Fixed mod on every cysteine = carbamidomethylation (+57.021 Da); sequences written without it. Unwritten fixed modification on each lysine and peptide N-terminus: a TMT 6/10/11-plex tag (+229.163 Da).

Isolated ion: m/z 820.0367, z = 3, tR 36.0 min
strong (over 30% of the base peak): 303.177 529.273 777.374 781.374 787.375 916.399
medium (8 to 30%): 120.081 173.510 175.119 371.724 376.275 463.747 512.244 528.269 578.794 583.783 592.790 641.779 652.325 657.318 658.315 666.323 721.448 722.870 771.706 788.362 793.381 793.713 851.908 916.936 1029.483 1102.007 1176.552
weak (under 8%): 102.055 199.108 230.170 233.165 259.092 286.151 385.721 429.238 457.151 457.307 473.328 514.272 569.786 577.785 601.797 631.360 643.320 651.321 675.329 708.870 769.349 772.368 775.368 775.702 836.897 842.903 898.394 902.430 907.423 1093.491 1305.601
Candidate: ARPSESS[Phospho]EEFLEEEPEQR (prob. 0.90) / ARPSES[Phospho]SEEFLEEEPEQR (prob. 0.05)
PTMs: phosphorylation on S7; Error: -0.7 ppm; Matched intensity: 61%; Cleavages seen: 11 of 17; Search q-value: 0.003; Observed mass: 2457.088 Da; Cleavage: one end was not made by the enzyme; Residues whose order the peaks leave open: A1-R2, P3-E5, S7-E8, P15-E16
Peaks accounted for under the best match:
- 175.12: y1
- 303.18: y2
- 529.27: y4
- 658.32: y5
- 916.40: y7
- 1029.48: y8
- 1176.55: y9
- 1305.60: y10
- 457.31: b2
- 385.72: b5++
- 429.24: b6++
- 641.78: b9++
- 286.15: y2-NH3
- 512.24: y4-NH3
- 769.35: y6-H2O
- 898.39: y7-H2O
- 463.75: b7-H3PO4++
- 528.27: b8-H3PO4++
- 592.79: b9-H3PO4++
- 666.32: b10-H3PO4++
- 722.87: b11-H3PO4++
- 851.91: b13-H3PO4++
- 787.38: prec-H3PO4+++
- 259.09: internal EE
- 102.06: immonium E
- 120.08: immonium F
- 230.17: tag ion

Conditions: The biological source of the sample is Homo sapiens. Proteins were digested with trypsin. The instrument in this experiment was LTQ Orbitrap; ions were fragmented by HCD.